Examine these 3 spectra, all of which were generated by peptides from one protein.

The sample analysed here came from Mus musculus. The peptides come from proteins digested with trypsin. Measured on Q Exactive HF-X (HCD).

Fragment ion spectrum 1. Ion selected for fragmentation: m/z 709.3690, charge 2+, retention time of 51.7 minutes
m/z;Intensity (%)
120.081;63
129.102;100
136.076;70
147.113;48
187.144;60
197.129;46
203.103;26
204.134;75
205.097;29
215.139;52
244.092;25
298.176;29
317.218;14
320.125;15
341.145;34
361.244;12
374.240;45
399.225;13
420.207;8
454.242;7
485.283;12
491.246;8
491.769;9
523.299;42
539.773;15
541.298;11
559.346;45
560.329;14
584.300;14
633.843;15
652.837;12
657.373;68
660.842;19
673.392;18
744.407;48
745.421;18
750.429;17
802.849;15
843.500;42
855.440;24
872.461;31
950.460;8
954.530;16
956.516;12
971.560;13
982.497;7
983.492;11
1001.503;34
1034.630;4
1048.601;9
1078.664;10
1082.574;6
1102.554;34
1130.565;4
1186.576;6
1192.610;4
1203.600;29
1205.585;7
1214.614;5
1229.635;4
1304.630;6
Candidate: LTTTEQSPWGLGK
Posterior probability: 99%
Also possible: none close
What each peak is:
  147.11 y1 +K
  204.13 y2 +G
  317.22 y3 +L
  374.24 y4 +G
  657.37 y6 +PW
  744.41 y7 +S
  872.46 y8 +Q
  1001.50 y9 +E
  1102.55 y10 +T
  1203.60 y11 +T
  652.84 y12^2+ +T
  215.14 b2 +LT
  1214.61 b11
  129.10 y1-H2O
  855.44 y8-NH3
  983.49 y9-H2O
  1186.58 y11-NH3
  197.13 b2-H2O
  298.18 b3-H2O
  399.23 b4-H2O
  187.14 a2
  203.10 internal TT
  454.24 internal PWGL

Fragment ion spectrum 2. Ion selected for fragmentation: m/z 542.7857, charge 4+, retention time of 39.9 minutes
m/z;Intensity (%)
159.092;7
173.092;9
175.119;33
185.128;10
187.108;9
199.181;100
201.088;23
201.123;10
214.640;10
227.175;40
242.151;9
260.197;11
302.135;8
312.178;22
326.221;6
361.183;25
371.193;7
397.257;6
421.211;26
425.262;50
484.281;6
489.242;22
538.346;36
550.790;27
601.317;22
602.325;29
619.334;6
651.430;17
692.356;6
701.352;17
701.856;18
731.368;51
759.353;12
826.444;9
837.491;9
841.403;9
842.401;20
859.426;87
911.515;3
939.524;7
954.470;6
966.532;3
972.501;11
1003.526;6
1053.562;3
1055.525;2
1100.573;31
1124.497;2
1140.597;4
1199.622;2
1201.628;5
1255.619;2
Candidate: KEDLTKDTPSSEGELLIHR
Posterior probability: 99%
Also possible: none close
What each peak is:
  175.12 y1 +R
  312.18 y2 +H
  425.26 y3 +I
  538.35 y4 +L
  651.43 y5 +L
  326.22 y5^2+
  837.49 y7 +GE
  966.53 y8 +E
  1053.56 y9 +S
  1140.60 y10 +S
  619.33 y11^2+ +P
  759.35 b14^2+
Probable co-eluting peptide: ILAETPDSFEKHIK (3+), giving b2 227.18, y2 260.20, y3 397.26, y8 1003.53, y9 1100.57, y10 1201.63

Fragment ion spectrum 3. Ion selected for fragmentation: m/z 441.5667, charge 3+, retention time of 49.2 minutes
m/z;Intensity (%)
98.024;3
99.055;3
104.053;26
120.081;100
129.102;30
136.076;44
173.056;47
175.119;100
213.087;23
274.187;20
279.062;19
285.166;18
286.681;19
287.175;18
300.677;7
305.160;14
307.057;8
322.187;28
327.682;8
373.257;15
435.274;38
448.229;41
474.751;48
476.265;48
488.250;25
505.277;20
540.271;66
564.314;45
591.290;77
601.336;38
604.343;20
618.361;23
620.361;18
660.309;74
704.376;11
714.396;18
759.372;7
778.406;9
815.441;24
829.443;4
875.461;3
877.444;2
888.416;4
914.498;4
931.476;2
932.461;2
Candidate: RQYPDVEIFR
Posterior probability: 99%
Also possible: none close
What each peak is:
  175.12 y1 +R
  322.19 y2 +F
  435.27 y3 +I
  564.31 y4 +E
  778.41 y6 +DV
  875.46 y7 +P
  285.17 b2 +RQ
  448.23 b3 +Y
  660.31 b5 +PD
  759.37 b6 +V
  888.42 b7 +E
  305.16 y2-NH3
  213.09 internal PD
  120.08 imm. F
  136.08 imm. Y

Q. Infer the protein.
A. Histone-lysine N-methyltransferase, H3 lysine-36 specific (Nsd1, O88491).